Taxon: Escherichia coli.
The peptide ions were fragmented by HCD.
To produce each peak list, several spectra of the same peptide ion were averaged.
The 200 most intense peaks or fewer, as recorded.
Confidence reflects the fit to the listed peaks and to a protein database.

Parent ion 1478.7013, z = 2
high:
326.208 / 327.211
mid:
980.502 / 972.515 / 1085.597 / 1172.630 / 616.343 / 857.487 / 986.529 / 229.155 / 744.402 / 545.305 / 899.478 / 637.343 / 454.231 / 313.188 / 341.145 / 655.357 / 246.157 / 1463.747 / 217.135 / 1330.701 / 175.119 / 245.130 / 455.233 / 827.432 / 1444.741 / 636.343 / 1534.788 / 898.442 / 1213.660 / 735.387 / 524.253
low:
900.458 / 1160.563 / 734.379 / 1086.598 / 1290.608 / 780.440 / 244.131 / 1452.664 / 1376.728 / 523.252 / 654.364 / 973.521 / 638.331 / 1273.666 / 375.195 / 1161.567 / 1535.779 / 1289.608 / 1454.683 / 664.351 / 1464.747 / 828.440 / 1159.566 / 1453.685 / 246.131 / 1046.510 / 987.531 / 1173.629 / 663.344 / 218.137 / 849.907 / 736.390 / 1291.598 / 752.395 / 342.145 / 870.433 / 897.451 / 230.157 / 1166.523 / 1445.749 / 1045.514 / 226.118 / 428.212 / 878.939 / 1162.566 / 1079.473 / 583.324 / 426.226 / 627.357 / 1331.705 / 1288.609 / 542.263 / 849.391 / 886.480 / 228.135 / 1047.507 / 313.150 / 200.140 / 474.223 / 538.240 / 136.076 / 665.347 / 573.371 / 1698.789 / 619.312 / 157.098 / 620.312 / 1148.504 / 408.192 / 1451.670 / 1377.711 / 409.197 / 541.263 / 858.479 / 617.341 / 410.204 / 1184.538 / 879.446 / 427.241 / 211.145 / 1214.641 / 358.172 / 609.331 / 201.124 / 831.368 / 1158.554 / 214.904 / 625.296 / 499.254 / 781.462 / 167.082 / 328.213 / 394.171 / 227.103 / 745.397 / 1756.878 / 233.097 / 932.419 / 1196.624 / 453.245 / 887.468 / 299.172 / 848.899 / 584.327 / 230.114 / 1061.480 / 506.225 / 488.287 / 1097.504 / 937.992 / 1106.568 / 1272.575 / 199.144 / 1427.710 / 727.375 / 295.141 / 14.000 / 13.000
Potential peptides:
1. VGTSTAGSGMTFSP(ox)SQNGTSLDLQAGLEAR (prob. 55%)
2. VGTSTAGSGM(ox)TFSPSQNGTSLDLQAGLEAR (prob. 40%)
Protein match: Antigen 43 (flu, P39180)
Peak labels (best match): 175.12 is y1 | 246.16 is y2 | 375.20 is y3 | 488.29 is y4 | 545.31 is y5 | 616.34 is y6 | 744.40 is y7 | 857.49 is y8 | 972.52 is y9 | 1085.60 is y10 | 1172.63 is y11 | 1273.67 is y12 | 1330.70 is y13 | 1444.74 is y14 | 157.10 is b2 | 1097.50 is b12 | 1184.54 is b13 | 358.17 is y3-NH3 | 727.38 is y7-NH3 | 1427.71 is y14-NH3 | 1045.51 is y20-H2O 2+ | 428.21 is b5-H2O | 499.25 is b6-H2O | 831.37 is b10-H2O | 932.42 is b11-H2O | 1166.52 is b13-H2O | 230.11 is int. TAG | 313.19 is int. LQA | 617.34 is y6 iso1 | 745.40 is y7 iso1 | 858.48 is y8 iso1 | 973.52 is y9 iso1 | 1086.60 is y10 iso1 | 1173.63 is y11 iso1 | 1331.71 is y13 iso1 | 1445.75 is y14 iso1